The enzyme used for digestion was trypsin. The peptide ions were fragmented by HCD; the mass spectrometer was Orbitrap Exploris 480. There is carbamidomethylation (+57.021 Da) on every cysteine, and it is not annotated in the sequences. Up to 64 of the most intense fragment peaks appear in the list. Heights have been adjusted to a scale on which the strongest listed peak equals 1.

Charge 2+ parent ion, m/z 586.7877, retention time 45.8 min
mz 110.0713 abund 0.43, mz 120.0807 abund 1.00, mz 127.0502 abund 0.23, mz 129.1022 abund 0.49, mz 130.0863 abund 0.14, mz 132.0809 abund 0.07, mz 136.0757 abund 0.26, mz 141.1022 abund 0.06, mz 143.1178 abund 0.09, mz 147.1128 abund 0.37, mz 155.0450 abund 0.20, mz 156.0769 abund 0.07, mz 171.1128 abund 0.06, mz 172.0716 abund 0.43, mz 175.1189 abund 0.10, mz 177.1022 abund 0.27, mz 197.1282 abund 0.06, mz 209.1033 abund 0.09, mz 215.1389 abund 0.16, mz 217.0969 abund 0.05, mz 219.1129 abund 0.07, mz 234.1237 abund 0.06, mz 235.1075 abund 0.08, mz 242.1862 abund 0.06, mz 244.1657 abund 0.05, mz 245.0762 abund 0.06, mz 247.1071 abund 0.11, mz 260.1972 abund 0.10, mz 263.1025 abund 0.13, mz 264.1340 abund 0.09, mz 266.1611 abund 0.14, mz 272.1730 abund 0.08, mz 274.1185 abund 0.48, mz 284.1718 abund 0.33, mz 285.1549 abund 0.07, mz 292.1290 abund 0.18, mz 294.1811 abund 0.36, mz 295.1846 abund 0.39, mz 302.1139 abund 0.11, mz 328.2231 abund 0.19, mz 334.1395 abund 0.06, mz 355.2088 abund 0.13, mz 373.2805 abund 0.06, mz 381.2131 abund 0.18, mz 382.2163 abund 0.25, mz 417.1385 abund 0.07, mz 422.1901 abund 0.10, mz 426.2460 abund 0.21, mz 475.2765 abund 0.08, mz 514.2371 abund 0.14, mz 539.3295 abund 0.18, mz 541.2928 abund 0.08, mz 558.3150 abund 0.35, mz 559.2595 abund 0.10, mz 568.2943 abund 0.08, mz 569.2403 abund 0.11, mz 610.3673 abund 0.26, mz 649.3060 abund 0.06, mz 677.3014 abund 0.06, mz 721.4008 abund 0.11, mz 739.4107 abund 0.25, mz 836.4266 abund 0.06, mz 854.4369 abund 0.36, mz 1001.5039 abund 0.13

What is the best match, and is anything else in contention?
GNFDEALAAHK
Confidence: confident
Next best: -

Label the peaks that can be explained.
immonium H	110.07
immonium F	120.08
y1-H2O	129.10
y1-NH3	130.09
y1	147.11
b2-NH3	155.05
b2	172.07
internal AH	209.10
internal FD-CO	235.11
internal DE	245.08
internal FD	263.10
y2-H2O	266.16
y2	284.17
b3-NH3	302.11
y3	355.21
b4-NH3	417.14
y4	426.25
y5	539.33
y6	610.37
y7-H2O	721.40
y7	739.41
y8-H2O	836.43
y8	854.44
y9	1001.50

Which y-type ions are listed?
y1, y2, y3, y4, y5, y6, y7, y8 and y9.

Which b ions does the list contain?
b2.

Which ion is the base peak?
m/z 120.0807 is labelled immonium F, which refers to the immonium ion of phenylalanine.